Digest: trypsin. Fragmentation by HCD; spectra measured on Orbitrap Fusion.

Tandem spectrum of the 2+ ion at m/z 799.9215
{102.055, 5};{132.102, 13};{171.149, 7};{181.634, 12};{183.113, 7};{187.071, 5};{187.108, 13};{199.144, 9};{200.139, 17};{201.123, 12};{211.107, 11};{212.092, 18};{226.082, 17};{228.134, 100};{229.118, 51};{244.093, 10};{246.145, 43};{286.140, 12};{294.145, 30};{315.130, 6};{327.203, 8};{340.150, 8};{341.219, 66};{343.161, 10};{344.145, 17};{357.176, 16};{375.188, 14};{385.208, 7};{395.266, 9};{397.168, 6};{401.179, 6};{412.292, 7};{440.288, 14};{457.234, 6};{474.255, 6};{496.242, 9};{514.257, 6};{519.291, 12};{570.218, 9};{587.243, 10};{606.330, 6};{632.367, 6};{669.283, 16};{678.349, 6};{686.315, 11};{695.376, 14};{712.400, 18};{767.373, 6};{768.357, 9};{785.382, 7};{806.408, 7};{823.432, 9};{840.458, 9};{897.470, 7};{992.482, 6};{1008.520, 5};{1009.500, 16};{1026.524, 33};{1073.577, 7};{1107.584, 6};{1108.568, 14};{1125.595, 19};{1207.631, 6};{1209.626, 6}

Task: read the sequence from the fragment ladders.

The neutral mass calculated from the precursor m/z 799.9215 and charge 2+ is 1597.828 Da.

The y-ion series, read from the C-terminus, with a start of 19.018 (water plus a proton):
y1 132.102: +113.084 = L/I
y2 246.145: +114.043 = N
y3 375.188: +129.043 = E
y4 474.255: +99.067 = V
From the end of the y ladder to the whole peptide (MH+): 1124.58 = a gap of unknown composition

Start at 1.007 (a proton) and follow the b series from the N-terminus:
b2 228.134: +227.127 = a gap, perhaps A + R, or L/I + N, or Q + V
b3 341.219: +113.085 = L/I
b4 440.288: +99.069 = V
b 712.400: +272.112 = a gap of unknown composition
b 840.458: +128.058 = Q
b 897.470: +57.012 = G
b 1026.524: +129.054 = E
b 1125.595: +99.071 = V

These steps get as far as [227.127]LV[272.112]QGEVVENL, leaving the gaps open. I and L are not distinguished.

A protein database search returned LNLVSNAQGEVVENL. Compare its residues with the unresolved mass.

LN weighs 227.127, for the gap of 227.127.
SNA weighs 272.112, for the gap of 272.112.
The whole peptide comes to 1597.831 Da, against 1597.828 measured.

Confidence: firm
Assignments:
  102.055 imm(E)
  132.102 y1
  171.149 int(VV-CO)
  187.071 int(GE)
  187.108 int(VS)
  199.144 int(VV)
  200.139 a2
  211.107 b2-NH3
  226.082 int(EN-H2O)
  228.134 b2
  229.118 y2-NH3
  244.093 int(EN)
  246.145 y2
  286.140 int(GEV)
  315.130 int(QGE)
  327.203 int(NLV)
  341.219 b3
  343.161 int(VEN)
  357.176 y3-H2O
  375.188 y3
  385.208 int(GEVV)
  401.179 int(SNAQ)
  412.292 a4
  440.288 b4
  457.234 y4-NH3
  474.255 y4
  695.376 b7-NH3
  712.400 b7
  823.432 b8-NH3
  840.458 b8
  897.470 b9
  1008.520 b10-H2O
  1009.500 b10-NH3
  1026.524 b10
  1107.584 b11-H2O
  1108.568 b11-NH3
  1125.595 b11
  1207.631 b12-NH3